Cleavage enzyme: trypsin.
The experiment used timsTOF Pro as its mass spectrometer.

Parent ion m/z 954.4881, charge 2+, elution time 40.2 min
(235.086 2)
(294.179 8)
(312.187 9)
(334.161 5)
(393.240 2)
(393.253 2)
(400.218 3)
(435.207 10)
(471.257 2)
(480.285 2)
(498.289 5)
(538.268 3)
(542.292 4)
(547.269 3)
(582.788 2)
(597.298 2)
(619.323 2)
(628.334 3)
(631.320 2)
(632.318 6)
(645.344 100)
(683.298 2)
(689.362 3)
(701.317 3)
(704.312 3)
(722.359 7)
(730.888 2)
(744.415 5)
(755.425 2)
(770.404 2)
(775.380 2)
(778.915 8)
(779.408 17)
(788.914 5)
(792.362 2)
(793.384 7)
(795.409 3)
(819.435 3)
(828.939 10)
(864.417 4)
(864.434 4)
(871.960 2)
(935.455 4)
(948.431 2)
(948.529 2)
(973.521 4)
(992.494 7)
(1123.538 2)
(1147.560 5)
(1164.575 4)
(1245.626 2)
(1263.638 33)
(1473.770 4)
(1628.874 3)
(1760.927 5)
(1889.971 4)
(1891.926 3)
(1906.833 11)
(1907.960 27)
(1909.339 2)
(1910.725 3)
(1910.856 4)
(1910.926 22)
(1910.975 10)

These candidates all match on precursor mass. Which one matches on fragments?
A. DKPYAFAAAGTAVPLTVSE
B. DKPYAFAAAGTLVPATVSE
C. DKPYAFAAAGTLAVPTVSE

(A)

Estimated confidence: confident
Peak labels: 334.161 is y3 | 435.207 is y4 | 498.289 is int(PLTVS) | 538.268 is b11-H2O++ | 547.269 is b11++ | 582.788 is b12++ | 632.318 is b13++ | 645.344 is y6 | 722.359 is b6 | 744.415 is y7 | 775.380 is b7-H2O | 778.915 is b16-H2O++ | 779.408 is b16-NH3++ | 793.384 is b7 | 828.939 is b17-NH3++ | 864.417 is b8 | 871.960 is b18-H2O++ | 935.455 is b9 | 973.521 is y10 | 992.494 is b10 | 1147.560 is b12-NH3 | 1164.575 is b12 | 1245.626 is b13-H2O | 1263.638 is b13 | 1473.770 is b15 | 1760.927 is b18